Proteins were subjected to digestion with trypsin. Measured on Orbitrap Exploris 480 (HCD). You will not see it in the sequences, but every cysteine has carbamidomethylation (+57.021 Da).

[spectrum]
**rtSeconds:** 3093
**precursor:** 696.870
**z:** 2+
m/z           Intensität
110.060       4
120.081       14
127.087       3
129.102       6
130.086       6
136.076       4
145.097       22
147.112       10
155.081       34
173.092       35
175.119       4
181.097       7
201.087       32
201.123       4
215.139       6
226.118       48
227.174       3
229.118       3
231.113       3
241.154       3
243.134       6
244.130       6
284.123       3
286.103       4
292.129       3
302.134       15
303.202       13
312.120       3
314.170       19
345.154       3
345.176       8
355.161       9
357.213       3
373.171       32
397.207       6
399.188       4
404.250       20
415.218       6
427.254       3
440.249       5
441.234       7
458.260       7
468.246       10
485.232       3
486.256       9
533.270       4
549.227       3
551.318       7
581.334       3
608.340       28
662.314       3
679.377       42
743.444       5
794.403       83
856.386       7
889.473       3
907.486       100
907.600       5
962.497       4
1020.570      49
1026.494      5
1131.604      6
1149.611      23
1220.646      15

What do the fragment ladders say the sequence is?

Charge 2+ and m/z 696.870 put the neutral mass of the precursor at 1391.725 Da.

From the C-terminus, the y series, with water plus one proton (19.018) as its origin:
y1 147.112: +128.094 = K
y? 303.202: +156.090 = a gap that fits R, or G + V (order open)
y? 404.250: +101.048 = T
y? 551.318: +147.068 = F
y? 608.340: +57.022 = G
y? 679.377: +71.037 = A
y? 794.403: +115.026 = D
y? 907.486: +113.083 = L/I
y? 1020.570: +113.084 = L/I
y? 1149.611: +129.041 = E
y? 1220.646: +71.035 = A
Subtracting the last y ion from MH+: 172.09 = a gap that fits A + T (order open)

Starting from a proton (1.007), the b series reads from the N-terminus:
b2 173.092: +172.085 = a gap that fits A + T (order open)
b3 244.130: +71.038 = A
b4 373.171: +129.041 = E
b5 486.256: +113.085 = L/I

These steps get as far as [172.085]AELLDAGFT[156.090]K, leaving the gaps open. L = Leu or Ile.

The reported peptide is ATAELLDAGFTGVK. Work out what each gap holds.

172.085: AT, 172.085 by calculation
156.090: GV, 156.090 by calculation
Peptide mass: 1391.730 Da (calculated).

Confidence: 99%
Peaks accounted for: 120.081: F immonium, 129.102: y1-H2O, 130.086: y1-NH3, 145.097: a2, 147.112: y1, 155.081: b2-H2O, 173.092: b2, 201.087: int. AE, 201.123: int. LD-CO, 215.139: int. EL-CO, 226.118: b3-H2O, 227.174: int. LL, 229.118: int. LD, 243.134: int. EL, 244.130: b3, 284.123: int. TAE-H2O, 302.134: int. TAE, 303.202: y3, 314.170: int. AEL, 345.176: a4, 355.161: b4-H2O, 373.171: b4, 404.250: y4, 415.218: int. TAEL, 427.254: int. AELL, 458.260: a5, 468.246: b5-H2O, 486.256: b5, 551.318: y5, 581.334: b6-H2O, 608.340: y6, 679.377: y7, 794.403: y8, 889.473: y9-H2O, 907.486: y9, 1020.570: y10, 1131.604: y11-H2O, 1149.611: y11, 1220.646: y12